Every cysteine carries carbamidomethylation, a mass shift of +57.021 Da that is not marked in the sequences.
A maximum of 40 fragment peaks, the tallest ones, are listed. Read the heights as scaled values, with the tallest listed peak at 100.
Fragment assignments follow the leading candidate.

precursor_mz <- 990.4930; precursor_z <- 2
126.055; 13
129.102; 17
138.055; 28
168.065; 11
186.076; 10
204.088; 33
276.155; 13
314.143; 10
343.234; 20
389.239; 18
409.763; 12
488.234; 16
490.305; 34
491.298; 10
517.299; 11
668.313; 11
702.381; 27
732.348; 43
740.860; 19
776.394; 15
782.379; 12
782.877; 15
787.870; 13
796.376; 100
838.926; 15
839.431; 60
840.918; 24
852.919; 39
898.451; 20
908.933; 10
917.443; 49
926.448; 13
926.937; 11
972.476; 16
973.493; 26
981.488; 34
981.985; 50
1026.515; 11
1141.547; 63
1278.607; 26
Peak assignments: 276.155 (y2 +EK), 389.239 (y3 +I), 517.299 (y4 +Q), 702.381 (y6 +GQ), 839.431 (y7 +H), 776.394 (y13++), 840.918 (y14++ +E), 1026.515 (b9), 1141.547 (b10 +D), 1278.607 (b11 +H), 668.313 (b12++ +G), 732.348 (b13++ +Q), 796.376 (b14++ +Q), 852.919 (b15++ +I), 917.443 (b16++ +E), 129.102 (y1-H2O), 787.870 (b14-NH3++), 908.933 (b16-NH3++), 981.488 (prec-H2O++), 981.985 (prec-NH3++), 314.143 (internal GQQ)
Possible sequences:
  LADELRAEQDHGQQIEK (prob. 0.99)
PTMs: none
Formula: C82H134N26O31
Theoretical neutral mass: 1978.9708 Da
Precursor error: +0.3 ppm
Intensity explained: 66%
Bonds covered: 10 of 16
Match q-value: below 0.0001
Observed mass: 1978.971 Da
Stretches of unproven order: L1-D3, L5-Q9

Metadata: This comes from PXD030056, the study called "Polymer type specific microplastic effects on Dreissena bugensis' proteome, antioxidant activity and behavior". This one is from Dreissena rostriformis bugensis. The sample: material: digestive gland. Cleavage enzyme: trypsin. Acquisition was done on Q Exactive HF-X.